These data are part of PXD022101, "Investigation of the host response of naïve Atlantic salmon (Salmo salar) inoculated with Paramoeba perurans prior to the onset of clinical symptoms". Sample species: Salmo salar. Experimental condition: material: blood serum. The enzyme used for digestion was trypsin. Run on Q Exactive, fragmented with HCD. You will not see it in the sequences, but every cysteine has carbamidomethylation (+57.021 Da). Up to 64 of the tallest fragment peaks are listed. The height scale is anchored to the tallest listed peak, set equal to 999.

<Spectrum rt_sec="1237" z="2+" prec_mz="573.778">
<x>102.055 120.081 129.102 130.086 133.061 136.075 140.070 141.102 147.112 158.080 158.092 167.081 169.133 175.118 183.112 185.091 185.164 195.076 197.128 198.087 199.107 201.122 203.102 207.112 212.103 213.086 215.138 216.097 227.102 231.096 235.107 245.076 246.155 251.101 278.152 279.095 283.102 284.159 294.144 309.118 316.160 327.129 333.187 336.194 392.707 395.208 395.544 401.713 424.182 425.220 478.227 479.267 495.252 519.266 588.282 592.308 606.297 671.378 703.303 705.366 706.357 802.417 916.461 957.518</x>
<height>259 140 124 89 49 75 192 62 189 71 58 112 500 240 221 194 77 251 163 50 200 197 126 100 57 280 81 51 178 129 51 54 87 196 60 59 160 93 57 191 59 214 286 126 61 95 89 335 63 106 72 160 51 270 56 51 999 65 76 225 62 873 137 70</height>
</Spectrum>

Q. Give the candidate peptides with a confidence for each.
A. ETNPVSWSAR
Confidence: confident
Not ruled out: n/a

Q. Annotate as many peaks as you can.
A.
102.055,a1
158.092,y1-NH3
169.133,PV-CO internal
175.118,y1
197.128,PV internal
198.087,TN-H2O internal
203.102,a2
212.103,NP internal
213.086,b2-H2O
216.097,TN internal
231.096,b2
246.155,y2
284.159,PVS internal
316.160,y3-NH3
327.129,b3-H2O
333.187,y3
392.707,y7-H2O^2
401.713,y7^2
424.182,b4-H2O
519.266,y4
588.282,y5-H2O
606.297,y5
705.366,y6
802.417,y7
916.461,y8

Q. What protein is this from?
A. Galectin-3-binding protein (LG3BP, B5X3W8), residues 499 to 508.

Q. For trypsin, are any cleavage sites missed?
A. Zero.

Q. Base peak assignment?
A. The peak at m/z 606.297 is y5: the last 5 residues (SWSAR), charge 1+.